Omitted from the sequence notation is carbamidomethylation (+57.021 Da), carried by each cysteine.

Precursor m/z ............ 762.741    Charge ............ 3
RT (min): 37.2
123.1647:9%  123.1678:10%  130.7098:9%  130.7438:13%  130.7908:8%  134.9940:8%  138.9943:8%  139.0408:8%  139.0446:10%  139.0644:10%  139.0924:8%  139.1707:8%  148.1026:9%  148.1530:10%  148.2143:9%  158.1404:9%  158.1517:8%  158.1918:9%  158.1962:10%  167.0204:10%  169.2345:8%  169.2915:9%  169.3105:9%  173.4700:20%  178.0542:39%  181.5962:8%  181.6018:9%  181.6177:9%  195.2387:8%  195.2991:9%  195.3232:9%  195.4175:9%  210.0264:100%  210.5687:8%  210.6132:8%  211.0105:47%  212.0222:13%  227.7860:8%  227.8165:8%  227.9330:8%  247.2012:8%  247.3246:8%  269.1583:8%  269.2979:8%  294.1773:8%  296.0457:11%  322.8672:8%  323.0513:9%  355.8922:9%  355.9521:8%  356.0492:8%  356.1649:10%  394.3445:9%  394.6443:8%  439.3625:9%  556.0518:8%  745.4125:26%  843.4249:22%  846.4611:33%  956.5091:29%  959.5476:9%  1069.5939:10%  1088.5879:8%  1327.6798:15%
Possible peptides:
1. KGTEIGEQILEEITGEVAEIK (confidence 90%)
PTMs: none
Intensity explained: 19%
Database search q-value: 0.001
Protein match: Bifunctional protein FolD (folD, Q1Q648)
Residues: 7-27
Organism: Kuenenia stuttgartiensis
Measured neutral mass: 2285.201 Da
Cleavage: one end was not made by the enzyme
Labelled peaks: y7 at 745.4125; b8 at 843.4249; y8 at 846.4611; b9 at 956.5091; y9 at 959.5476; b10 at 1069.5939; y10 at 1088.5879; b12 at 1327.6798

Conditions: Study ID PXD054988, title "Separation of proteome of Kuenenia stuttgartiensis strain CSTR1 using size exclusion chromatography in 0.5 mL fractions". The sample was prepared from Candidatus Kuenenia stuttgartensis. Peptides were produced with trypsin as the protease. Mass spectrometer Orbitrap Fusion, fragmentation HCD.